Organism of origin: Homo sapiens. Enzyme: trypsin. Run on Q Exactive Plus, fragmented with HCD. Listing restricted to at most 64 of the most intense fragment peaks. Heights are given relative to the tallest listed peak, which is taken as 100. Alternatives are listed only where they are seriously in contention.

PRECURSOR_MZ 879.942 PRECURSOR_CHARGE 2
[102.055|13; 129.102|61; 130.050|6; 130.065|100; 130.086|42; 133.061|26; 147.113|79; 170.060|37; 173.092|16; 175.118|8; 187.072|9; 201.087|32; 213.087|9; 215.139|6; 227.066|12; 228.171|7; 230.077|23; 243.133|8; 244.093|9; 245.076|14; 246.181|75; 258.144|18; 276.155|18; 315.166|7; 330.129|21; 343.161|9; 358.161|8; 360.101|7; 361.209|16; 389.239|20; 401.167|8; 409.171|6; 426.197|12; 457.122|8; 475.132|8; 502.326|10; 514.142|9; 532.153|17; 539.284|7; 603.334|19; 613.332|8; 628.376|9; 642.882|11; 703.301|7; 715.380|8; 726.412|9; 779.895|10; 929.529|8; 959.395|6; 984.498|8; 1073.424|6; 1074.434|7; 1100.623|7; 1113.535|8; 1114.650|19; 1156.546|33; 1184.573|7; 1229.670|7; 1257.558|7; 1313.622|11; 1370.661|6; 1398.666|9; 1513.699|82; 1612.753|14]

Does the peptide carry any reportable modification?
None.

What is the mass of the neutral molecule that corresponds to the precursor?
In daltons, 1757.869, from (m/z − 1.00728) × 2.

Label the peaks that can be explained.
ion	m/z
y1	147.113
y2	246.181
y3	361.209
y5	603.334
y9	1100.623
y10	1229.670
y12++	715.380
y13++	779.895
b2	201.087
b3	330.129
b4	401.167
b10	1156.546
b12	1398.666
b13	1513.699
y1-H2O	129.102
y1-NH3	130.086
y2-H2O	228.171
a2	173.092
internal-EL-CO	215.139
internal-ED-H2O	227.066
internal-EL	243.133
internal-ED	245.076
internal-DLE	358.161
E immonium	102.055

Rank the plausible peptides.
AEEAEELRLDLEDVK - 0.99

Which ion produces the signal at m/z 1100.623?
The annotation at m/z 1100.623 is y9, which stands for the last 9 residues (LRLDLEDVK), charge 1+.

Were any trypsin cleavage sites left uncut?
The peptide has 1, after R8.